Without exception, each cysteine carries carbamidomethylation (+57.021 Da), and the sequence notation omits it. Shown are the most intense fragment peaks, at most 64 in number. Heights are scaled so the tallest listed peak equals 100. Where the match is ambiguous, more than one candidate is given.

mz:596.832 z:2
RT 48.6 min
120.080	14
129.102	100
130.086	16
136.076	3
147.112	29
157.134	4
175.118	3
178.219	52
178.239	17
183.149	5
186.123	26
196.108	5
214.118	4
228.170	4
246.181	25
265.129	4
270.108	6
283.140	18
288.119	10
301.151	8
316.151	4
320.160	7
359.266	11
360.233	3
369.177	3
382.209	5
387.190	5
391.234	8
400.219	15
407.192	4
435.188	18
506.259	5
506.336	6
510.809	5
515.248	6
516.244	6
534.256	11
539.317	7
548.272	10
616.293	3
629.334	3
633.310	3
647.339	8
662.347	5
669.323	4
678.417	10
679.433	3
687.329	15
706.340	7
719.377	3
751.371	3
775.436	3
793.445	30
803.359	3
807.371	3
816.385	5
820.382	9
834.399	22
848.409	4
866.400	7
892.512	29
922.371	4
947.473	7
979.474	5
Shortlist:
- N(deam)GKVDTAFIVK: firm, 99%
Modified residues: deamidation on N1
Theoretical neutral mass: 1191.6499 Da
Neutral mass: 1191.649 Da
Marked peaks:
120.080	14 <imm. F>
129.102	100 <y1-H2O>
130.086	16 <y1-NH3>
136.076	3 <none>
147.112	29 <y1>
157.134	4 <none>
175.118	3 <none>
178.219	52 <none>
178.239	17 <none>
183.149	5 <none>
186.123	26 <internal-GK>
196.108	5 <none>
214.118	4 <none>
228.170	4 <y2-H2O>
246.181	25 <y2>
265.129	4 <none>
270.108	6 <internal-DTA-H2O>
283.140	18 <b3-H2O>
288.119	10 <internal-DTA>
301.151	8 <b3>
316.151	4 <internal-VDT>
320.160	7 <internal-TAF>
359.266	11 <y3>
360.233	3 <none>
369.177	3 <none>
382.209	5 <b4-H2O>
387.190	5 <internal-VDTA>
391.234	8 <none>
400.219	15 <b4>
407.192	4 <none>
435.188	18 <internal-DTAF>
506.259	5 <none>
506.336	6 <y4>
510.809	5 <y9^2>
515.248	6 <b5>
516.244	6 <none>
534.256	11 <none>
539.317	7 <y10^2>
548.272	10 <none>
616.293	3 <b6>
629.334	3 <none>
633.310	3 <none>
647.339	8 <none>
662.347	5 <none>
669.323	4 <b7-H2O>
678.417	10 <y6>
679.433	3 <none>
687.329	15 <b7>
706.340	7 <none>
719.377	3 <none>
751.371	3 <none>
775.436	3 <y7-H2O>
793.445	30 <y7>
803.359	3 <none>
807.371	3 <none>
816.385	5 <b8-H2O>
820.382	9 <none>
834.399	22 <b8>
848.409	4 <none>
866.400	7 <none>
892.512	29 <y8>
922.371	4 <none>
947.473	7 <none>
979.474	5 <none>

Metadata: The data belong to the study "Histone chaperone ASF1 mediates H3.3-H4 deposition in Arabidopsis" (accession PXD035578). Origin (species): Arabidopsis thaliana. Experimental condition: strain: Col-0; method: IP-MS, 140 min gradient, Orbitrap. Proteins were cut into peptides with trypsin. Fragmentation | HCD.